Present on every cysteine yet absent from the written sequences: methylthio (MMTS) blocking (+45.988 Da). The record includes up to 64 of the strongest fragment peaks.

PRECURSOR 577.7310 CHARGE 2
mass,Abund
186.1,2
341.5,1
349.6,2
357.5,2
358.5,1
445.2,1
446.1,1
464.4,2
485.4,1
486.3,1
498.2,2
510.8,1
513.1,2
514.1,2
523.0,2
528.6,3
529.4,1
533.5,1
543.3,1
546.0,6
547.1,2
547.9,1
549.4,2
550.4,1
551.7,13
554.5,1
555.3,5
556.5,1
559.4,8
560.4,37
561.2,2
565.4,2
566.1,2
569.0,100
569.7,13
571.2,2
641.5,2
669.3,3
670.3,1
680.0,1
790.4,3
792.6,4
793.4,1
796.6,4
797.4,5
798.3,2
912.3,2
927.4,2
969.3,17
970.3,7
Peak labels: 555.3 y5+; 556.5 y5+ iso1; 569.0 p-H2O++; 669.3 y6+; 670.3 y6+ iso1; 797.4 y7+; 798.3 y7+ iso1; 912.3 y8+; 969.3 y9+; 970.3 y9+ iso1
Matches:
1) GQGDQNGCTTK 99%
PTMs: only the fixed ones
Precursor error: -1.5 ppm
Intensity explained: 51%
Backbone bonds with an ion: 5 of 10
Organism: Bemisia tabaci
Precursor neutral mass: 1153.447 Da
Residues whose order the peaks leave open: G1-Q2, G7-K11

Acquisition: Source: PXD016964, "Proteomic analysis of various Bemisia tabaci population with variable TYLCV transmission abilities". The sample material stems from Bemisia tabaci. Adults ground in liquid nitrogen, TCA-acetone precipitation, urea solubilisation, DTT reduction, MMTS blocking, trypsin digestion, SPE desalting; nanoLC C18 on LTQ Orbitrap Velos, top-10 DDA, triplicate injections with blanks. Experimental condition: material: whole adult insects; medium: cotton seedlings. Protein cleavage by trypsin. Instrument: LTQ Orbitrap Velos. Fragment masses are of low resolution, good to about 0.5 m/z.